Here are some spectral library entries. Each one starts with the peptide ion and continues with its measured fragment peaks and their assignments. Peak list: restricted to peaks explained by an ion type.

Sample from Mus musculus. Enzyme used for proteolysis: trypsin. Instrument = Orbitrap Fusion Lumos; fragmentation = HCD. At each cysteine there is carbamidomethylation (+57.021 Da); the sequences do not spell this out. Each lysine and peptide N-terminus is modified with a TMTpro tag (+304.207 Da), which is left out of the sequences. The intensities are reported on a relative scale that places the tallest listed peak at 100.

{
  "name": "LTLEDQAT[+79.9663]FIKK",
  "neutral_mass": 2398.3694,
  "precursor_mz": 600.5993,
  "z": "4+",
  "ms2": [[120.081, 19, "Imm-F"], [227.066, 9, "internal ED-H2O"], [244.093, 16, "internal DQ"], [245.076, 13, "internal ED"], [305.214, 47, "cleaved tag"], [418.299, 30, "b(1)"], [442.315, 100, "y(2)++"], [451.320, 55, "y(1)"], [498.857, 69, "y(3)++"], [501.336, 23, "b(2)-H2O"], [519.346, 62, "b(2)"], [572.390, 36, "y(4)++"], [613.909, 52, "y(5)-H3PO4++"], [632.430, 62, "b(3)"], [649.428, 37, "y(6)-H3PO4++"], [761.472, 54, "b(4)"], [770.970, 10, "y(8)-H3PO4++"], [876.499, 32, "b(5)"], [1004.558, 10, "b(6)"], [1158.626, 11, "b(8)-H3PO4"]]
}
Posterior probability: 99%

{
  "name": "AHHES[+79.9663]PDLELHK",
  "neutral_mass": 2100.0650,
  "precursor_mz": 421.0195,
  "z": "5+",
  "ms2": [[110.071, 100, "Imm-H"], [201.123, 7, "internal DL-CO"], [213.087, 6, "internal PD"], [215.139, 9, "internal LE-CO"], [223.155, 5, "internal LH-CO"], [229.118, 8, "internal DL"], [243.134, 8, "internal LE"], [251.150, 9, "internal LH"], [267.109, 7, "internal HE"], [275.125, 6, "internal HH"], [294.693, 93, "y(2)++"], [305.214, 31, "cleaved tag"], [325.688, 23, "b(3)++"], [348.257, 9, "a(1)"], [351.235, 18, "y(3)++"], [358.161, 7, "internal DLE"], [362.182, 4, "internal ELH-H2O"], [376.251, 36, "b(1)"], [380.193, 8, "internal ELH"], [390.210, 8, "b(4)++"], [406.751, 18, "y(4)-H2O++"], [415.756, 14, "y(4)++"], [424.720, 79, "b(5)-H3PO4++"], [451.320, 93, "y(1)"], [472.299, 15, "y(5)++"], [473.247, 4, "b(6)-H3PO4++"], [485.315, 19, "a(2)"], [513.310, 83, "b(2)"], [529.812, 10, "y(6)++"], [530.760, 31, "b(7)-H3PO4++"], [588.378, 31, "y(2)"], [650.369, 6, "b(3)"], [701.462, 5, "y(3)"]]
}
Posterior probability: 99%

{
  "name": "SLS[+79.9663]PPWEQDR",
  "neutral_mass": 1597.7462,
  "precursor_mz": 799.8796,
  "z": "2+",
  "ms2": [[175.119, 32, "y(1)"], [305.214, 15, "cleaved tag"], [392.246, 26, "b(1)"], [418.204, 14, "y(3)"], [505.330, 11, "b(2)"], [574.352, 70, "b(3)-H3PO4"], [750.892, 46, "prec-H3PO4++"], [753.320, 16, "internal PPWEQD"], [830.377, 7, "y(6)"], [909.419, 10, "y(7)-H2O"], [910.408, 12, "y(7)-NH3"], [927.430, 100, "y(7)"], [1109.535, 6, "y(9)-H3PO4"]]
}
Posterior probability: 99%

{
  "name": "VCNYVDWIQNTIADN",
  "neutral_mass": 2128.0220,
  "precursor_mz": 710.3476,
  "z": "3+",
  "ms2": [[136.076, 72, "Imm-Y"], [159.092, 74, "Imm-W"], [230.077, 14, "y(2)-H2O"], [231.061, 20, "y(2)-NH3"], [248.088, 29, "y(2)"], [305.214, 47, "cleaved tag"], [326.146, 17, "internal QNT-H2O"], [344.157, 12, "internal QNT"], [404.283, 62, "b(1)"], [543.252, 12, "internal DWIQ"], [564.314, 21, "b(2)"], [650.362, 15, "a(3)"], [678.356, 100, "b(3)"], [813.425, 26, "a(4)"], [841.419, 53, "b(4)"], [940.486, 26, "b(5)"], [1055.514, 91, "b(6)"], [1241.594, 15, "b(7)"]]
}
Posterior probability: 99%

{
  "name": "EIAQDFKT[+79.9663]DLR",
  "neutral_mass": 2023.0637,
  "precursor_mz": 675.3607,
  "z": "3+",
  "ms2": [[120.081, 9, "Imm-F"], [158.092, 3, "y(1)-NH3"], [175.119, 15, "y(1)"], [271.176, 5, "y(2)-NH3"], [288.203, 100, "y(2)"], [305.214, 12, "cleaved tag"], [403.230, 7, "y(3)"], [434.257, 17, "b(1)"], [533.322, 15, "y(6)-H3PO4++"], [547.341, 12, "b(2)"], [618.378, 8, "b(3)"], [642.703, 71, "prec-H3PO4+++"], [746.436, 4, "b(4)"], [746.926, 4, "y(10)-H3PO4++"], [762.440, 4, "b(8)-H3PO4++"], [819.952, 31, "b(9)-H3PO4++"], [861.464, 19, "b(5)"], [1065.637, 4, "y(6)-H3PO4"], [1379.760, 3, "y(9)-H3PO4"]]
}
Posterior probability: 99%